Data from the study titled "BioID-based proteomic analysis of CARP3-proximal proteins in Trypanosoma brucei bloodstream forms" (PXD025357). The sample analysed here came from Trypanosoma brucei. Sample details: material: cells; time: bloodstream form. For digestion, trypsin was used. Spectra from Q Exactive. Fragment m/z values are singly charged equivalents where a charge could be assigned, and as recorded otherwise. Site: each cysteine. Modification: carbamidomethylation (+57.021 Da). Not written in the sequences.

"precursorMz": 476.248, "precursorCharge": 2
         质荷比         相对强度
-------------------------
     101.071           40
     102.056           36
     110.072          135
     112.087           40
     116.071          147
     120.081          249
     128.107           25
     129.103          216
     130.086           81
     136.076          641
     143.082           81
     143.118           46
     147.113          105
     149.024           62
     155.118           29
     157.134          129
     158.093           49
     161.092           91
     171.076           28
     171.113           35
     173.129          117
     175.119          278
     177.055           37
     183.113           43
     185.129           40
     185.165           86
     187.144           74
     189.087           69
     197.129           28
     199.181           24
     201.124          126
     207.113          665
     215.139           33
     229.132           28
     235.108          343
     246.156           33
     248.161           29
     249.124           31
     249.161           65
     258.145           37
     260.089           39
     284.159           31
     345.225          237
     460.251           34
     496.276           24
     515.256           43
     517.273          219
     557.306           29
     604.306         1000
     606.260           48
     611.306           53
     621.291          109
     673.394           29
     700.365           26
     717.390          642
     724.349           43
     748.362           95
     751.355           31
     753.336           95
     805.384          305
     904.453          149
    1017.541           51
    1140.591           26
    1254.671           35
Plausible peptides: {"AYISGDVAR": 0.99}
Modifications: none | Chemical formula: C41H66N12O14 | Theoretical neutral mass: 950.4821 Da | Bond coverage: 7 of 8 | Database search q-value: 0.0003 | Protein: CYTH domain-containing protein (Tb10.61.1110, Q387X8) | Location: 407-415 | Organism: Trypanosoma brucei | Observed mass: 950.481 Da
Assigned peaks:
112.087: imm R-NH3
136.076: imm Y
143.118: internal-VA-CO
158.093: y1-NH3
171.113: internal-VA
173.129: internal-IS-CO
175.119: y1
183.113: internal-IS-H2O
201.124: internal-IS
207.113: a2
229.132: y2-NH3
235.108: b2
246.156: y2
258.145: internal-ISG
260.089: internal-SGD
345.225: y3
460.251: y4
517.273: y5
604.306: y6
700.365: y7-NH3
717.390: y7